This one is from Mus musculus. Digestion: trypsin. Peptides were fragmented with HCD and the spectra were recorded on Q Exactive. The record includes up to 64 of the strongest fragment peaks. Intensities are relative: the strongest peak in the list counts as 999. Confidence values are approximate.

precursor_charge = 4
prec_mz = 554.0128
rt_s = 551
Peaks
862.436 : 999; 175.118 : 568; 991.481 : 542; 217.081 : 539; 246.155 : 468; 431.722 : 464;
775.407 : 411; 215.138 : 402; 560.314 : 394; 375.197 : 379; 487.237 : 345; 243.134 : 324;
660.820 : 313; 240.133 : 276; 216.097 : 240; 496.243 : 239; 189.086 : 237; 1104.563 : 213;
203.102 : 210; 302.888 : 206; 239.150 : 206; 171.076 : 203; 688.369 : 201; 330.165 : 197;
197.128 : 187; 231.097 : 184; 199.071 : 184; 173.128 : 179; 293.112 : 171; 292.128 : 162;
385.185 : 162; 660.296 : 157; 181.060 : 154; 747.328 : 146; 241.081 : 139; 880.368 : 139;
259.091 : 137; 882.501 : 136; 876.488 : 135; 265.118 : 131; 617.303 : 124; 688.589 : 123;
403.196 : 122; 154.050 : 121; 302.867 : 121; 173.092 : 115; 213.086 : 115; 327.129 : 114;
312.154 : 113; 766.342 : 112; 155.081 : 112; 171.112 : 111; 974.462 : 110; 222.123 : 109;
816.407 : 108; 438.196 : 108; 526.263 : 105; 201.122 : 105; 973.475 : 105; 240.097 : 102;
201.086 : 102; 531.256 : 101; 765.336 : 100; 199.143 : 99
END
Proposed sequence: QKYEESQSELESSQK[Carbamidomethyl]EAR
Reliability: very likely, 90%
Lower-ranked matches: none
Mass error: -1.0 ppm; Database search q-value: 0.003; Precursor neutral mass: 2212.022 Da; Residues whose order the peaks leave open: Q1-S6
Ions assigned:
* 862.436 = y7+
* 175.118 = y1+
* 991.481 = y8+
* 217.081 = int ES
* 246.155 = y2+
* 431.722 = y7++
* 775.407 = y6+
* 215.138 = int EL-CO
* 560.314 = y4+
* 375.197 = y3+
* 487.237 = y8-H2O++
* 243.134 = int EL
* 660.820 = y11++
* 240.133 = b2-NH3+
* 216.097 = int SQ
* 496.243 = y8++
* 189.086 = int ES-CO
* 1104.563 = y9+
* 239.150 = b2-H2O+
* 688.369 = y5+
* 330.165 = int SEL
* 231.097 = int EE-CO
* 199.071 = int ES-H2O
* 293.112 = int YE
* 660.296 = b5-H2O+
* 747.328 = b6-H2O+
* 241.081 = int EE-H2O
* 259.091 = int EE
* 265.118 = int YE-CO
* 617.303 = y10++
* 403.196 = b3-NH3+
* 173.092 = int EA-CO
* 312.154 = int SEL-H2O
* 974.462 = y8-NH3+
* 438.196 = b7-H2O++
* 973.475 = y8-H2O+
* 201.086 = int EA
* 531.256 = b4-H2O+
* 765.336 = b6+